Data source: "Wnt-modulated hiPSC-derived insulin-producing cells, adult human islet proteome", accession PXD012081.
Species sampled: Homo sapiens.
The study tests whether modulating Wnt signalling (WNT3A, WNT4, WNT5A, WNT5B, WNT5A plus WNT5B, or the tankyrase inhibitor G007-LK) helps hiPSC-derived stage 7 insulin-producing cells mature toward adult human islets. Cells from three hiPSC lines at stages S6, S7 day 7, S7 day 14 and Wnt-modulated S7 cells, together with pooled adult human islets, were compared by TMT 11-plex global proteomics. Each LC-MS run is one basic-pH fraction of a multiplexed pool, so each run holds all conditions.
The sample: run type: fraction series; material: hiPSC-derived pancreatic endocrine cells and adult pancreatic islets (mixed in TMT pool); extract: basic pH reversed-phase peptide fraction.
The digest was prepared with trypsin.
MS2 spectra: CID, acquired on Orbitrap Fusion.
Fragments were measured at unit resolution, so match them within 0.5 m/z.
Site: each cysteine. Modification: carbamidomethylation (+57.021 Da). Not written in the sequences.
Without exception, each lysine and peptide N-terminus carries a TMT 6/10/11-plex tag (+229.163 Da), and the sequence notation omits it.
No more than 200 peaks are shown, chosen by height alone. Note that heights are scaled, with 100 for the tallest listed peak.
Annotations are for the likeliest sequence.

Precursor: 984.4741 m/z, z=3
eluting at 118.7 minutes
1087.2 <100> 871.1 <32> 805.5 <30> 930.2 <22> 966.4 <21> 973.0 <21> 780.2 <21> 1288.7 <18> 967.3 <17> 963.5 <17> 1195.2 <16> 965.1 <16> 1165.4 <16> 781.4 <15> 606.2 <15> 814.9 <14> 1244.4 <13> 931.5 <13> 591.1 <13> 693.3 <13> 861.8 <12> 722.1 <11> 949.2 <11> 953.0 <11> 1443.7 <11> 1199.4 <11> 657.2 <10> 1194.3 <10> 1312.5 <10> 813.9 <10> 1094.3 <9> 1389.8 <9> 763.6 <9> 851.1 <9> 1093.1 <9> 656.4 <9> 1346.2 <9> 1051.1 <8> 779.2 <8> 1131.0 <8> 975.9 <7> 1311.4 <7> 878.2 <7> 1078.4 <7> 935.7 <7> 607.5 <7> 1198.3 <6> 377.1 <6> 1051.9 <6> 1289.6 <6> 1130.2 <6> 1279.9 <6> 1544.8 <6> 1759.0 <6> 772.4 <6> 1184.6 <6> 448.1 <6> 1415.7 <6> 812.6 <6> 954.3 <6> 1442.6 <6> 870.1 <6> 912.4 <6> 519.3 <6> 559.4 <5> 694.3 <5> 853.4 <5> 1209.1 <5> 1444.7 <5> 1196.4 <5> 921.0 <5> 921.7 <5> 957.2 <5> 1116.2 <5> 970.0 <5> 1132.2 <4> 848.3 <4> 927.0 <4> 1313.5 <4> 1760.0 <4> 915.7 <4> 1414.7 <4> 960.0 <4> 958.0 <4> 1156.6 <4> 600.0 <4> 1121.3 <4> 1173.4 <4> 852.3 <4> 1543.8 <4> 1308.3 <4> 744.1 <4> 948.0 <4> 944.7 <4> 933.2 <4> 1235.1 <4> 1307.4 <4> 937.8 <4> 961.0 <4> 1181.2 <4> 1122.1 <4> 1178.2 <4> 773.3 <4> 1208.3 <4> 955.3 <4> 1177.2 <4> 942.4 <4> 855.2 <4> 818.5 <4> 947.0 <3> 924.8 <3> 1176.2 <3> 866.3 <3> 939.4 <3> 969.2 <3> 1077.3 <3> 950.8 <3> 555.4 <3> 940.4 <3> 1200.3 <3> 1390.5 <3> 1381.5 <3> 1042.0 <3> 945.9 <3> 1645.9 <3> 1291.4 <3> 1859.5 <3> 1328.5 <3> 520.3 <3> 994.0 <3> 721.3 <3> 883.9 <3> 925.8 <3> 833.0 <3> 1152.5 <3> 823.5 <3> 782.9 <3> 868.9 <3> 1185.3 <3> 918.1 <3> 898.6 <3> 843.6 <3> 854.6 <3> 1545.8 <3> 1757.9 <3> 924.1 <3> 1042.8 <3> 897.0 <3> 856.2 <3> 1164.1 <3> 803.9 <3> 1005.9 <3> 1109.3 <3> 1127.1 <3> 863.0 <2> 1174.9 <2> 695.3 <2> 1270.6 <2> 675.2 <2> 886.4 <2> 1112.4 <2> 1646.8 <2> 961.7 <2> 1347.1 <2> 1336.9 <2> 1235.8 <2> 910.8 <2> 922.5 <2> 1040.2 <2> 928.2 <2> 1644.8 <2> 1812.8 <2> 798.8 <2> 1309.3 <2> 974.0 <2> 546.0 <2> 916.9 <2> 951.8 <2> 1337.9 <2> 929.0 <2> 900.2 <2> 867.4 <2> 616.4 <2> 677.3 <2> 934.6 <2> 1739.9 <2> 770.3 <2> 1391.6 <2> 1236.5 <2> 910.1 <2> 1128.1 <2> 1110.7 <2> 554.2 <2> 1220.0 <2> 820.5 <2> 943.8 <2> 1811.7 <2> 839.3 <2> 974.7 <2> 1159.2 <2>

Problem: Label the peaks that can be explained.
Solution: 377.1 -> y3, 448.1 -> y4, 606.2 -> y6, 656.4 -> b11++, 693.3 -> y7, 694.3 -> y7 13C, 779.2 -> b5, 780.2 -> y8, 813.9 -> b14-H2O++, 851.1 -> y9, 852.3 -> y9 13C, 866.3 -> b6, 867.4 -> b6 13C, 930.2 -> b16++, 1051.1 -> b18++, 1087.2 -> y22++, 1194.3 -> y12, 1442.6 -> b12, 1757.9 -> b15

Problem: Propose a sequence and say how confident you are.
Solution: ETVGYSSSSALMTTLTQNASSSAADSR
Match confidence: 99%
Next best: none close

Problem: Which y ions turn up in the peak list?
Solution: y3, y4, y6, y7, y8, y9, y12 and y22.

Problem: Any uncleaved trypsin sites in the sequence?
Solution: Count: 0.

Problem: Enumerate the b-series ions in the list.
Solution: b5, b6, b11, b12, b15, b16 and b18.